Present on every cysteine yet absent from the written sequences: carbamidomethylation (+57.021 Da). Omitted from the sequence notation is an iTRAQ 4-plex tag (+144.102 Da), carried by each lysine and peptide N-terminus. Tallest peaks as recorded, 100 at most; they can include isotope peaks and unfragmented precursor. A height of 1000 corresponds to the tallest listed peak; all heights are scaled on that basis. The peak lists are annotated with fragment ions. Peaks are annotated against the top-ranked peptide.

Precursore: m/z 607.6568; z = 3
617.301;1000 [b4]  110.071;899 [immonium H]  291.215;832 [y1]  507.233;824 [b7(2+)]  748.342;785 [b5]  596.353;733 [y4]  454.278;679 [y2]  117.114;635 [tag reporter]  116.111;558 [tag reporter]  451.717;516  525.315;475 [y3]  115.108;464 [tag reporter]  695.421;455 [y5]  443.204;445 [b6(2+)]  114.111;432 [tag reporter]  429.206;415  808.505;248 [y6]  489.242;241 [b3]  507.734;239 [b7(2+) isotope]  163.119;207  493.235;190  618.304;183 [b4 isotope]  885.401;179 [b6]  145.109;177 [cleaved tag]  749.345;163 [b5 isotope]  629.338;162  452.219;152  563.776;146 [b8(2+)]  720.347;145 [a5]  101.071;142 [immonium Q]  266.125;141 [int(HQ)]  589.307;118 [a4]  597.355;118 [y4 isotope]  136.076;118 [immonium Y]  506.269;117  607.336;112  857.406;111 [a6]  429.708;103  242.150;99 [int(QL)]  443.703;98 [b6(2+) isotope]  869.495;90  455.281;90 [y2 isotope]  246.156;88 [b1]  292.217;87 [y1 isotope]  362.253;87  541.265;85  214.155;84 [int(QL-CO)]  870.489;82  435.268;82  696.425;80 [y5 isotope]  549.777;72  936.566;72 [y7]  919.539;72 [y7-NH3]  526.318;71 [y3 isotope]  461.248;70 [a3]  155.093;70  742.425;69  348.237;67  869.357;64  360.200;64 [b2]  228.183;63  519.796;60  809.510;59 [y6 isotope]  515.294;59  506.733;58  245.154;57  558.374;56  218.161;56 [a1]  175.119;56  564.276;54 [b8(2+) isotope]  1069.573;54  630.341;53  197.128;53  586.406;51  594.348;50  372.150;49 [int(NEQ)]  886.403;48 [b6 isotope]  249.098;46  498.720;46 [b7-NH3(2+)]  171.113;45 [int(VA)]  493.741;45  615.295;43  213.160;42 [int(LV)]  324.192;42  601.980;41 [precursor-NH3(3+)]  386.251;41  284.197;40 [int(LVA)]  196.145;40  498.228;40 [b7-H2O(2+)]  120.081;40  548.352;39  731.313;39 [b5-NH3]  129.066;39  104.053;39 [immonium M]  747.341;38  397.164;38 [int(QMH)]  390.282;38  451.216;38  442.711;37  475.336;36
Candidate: TNEQMHQLVAAYK, very high
PTMs: only the fixed ones; Molecular formula: C74[13C]6H129N21[15N]2O23S; Theoretical neutral mass: 1819.9494 Da; Intensity explained: 77%; Bonds covered: 12 of 12; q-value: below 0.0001; Observed mass: 1819.949 Da

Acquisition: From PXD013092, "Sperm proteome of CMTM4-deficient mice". Taxonomy: Mus musculus. Recorded for this sample: material: sperm; itraq mix: Cmtm4 knockout and wild type. Peptides were generated by digestion with trypsin. The mass spectrometer was Q Exactive.